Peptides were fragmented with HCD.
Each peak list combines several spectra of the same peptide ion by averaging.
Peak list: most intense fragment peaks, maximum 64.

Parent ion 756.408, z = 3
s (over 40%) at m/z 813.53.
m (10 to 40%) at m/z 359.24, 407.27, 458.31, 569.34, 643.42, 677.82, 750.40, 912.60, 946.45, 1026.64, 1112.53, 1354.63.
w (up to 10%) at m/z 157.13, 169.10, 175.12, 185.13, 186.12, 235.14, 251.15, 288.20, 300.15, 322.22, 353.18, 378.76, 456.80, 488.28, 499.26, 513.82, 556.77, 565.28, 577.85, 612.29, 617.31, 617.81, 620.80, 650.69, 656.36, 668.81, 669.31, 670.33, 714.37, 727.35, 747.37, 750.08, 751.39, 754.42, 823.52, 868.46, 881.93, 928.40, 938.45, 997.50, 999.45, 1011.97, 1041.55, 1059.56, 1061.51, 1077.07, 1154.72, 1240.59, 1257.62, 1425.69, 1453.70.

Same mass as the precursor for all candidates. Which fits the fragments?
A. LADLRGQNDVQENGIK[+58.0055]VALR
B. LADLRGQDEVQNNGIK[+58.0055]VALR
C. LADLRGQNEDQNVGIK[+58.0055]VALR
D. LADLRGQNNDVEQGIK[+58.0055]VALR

Option: C; peptide: LADLRGQNEDQNVGIK[+58.0055]VALR.

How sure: 99%
Fragment ions:
  175.12 y1
  288.20 y2
  359.24 y3
  458.31 y4
  185.13 b2
  300.15 b3
  569.34 b5
  754.42 b7
  868.46 b8
  997.50 b9
  499.26 b9 2+
  1112.53 b10
  556.77 b10 2+
  1240.59 b11
  620.80 b11 2+
  1354.63 b12
  677.82 b12 2+
  1453.70 b13
  727.35 b13 2+
  612.29 b11-NH3 2+
  668.81 b12-H2O 2+
  669.31 b12-NH3 2+
  157.13 a2
  1425.69 a13
  750.40 p-H2O 3+